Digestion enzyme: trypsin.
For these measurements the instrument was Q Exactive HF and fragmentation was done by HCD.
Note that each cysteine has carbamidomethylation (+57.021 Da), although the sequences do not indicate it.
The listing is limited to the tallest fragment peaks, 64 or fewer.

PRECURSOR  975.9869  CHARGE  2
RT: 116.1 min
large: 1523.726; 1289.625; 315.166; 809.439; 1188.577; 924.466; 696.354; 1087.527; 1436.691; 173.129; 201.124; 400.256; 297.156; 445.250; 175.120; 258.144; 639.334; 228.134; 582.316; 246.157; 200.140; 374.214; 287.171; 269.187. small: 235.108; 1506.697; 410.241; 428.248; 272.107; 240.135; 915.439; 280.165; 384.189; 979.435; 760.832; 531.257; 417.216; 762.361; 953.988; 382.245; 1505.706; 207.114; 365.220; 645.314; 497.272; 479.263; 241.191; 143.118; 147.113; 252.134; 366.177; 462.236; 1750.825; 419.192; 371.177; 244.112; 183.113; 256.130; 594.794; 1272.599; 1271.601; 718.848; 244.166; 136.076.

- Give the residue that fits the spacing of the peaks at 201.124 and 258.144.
  A difference of 57.020 is observed; it matches glycine (G), residue mass 57.021.

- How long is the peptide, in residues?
  It contains 19 residues.

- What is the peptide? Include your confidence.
  SLGGISFTTYDLGGHAQAR, secure, 99%

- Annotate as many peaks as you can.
  175.12 [y1]; 246.16 [y2]; 374.21 [y3]; 445.25 [y4]; 582.32 [y5]; 639.33 [y6]; 696.35 [y7]; 809.44 [y8]; 924.47 [y9]; 1087.53 [y10]; 1188.58 [y11]; 594.79 [y11++]; 1289.63 [y12]; 645.31 [y12++]; 1436.69 [y13]; 718.85 [y13++]; 1523.73 [y14]; 762.36 [y14++]; 201.12 [b2]; 258.14 [b3]; 315.17 [b4]; 428.25 [b5]; 1271.60 [y12-H2O]; 1272.60 [y12-NH3]; 1505.71 [y14-H2O]; 183.11 [b2-H2O]; 240.14 [b3-H2O]; 297.16 [b4-H2O]; 410.24 [b5-H2O]; 497.27 [b6-H2O]; 173.13 [a2]; 287.17 [a4]; 400.26 [a5]; 207.11 [internal-SF-CO]; 228.13 [internal-LGG]; 235.11 [internal-SF]; 136.08 [immonium Y]; 1506.70 [y14-H2O isotope]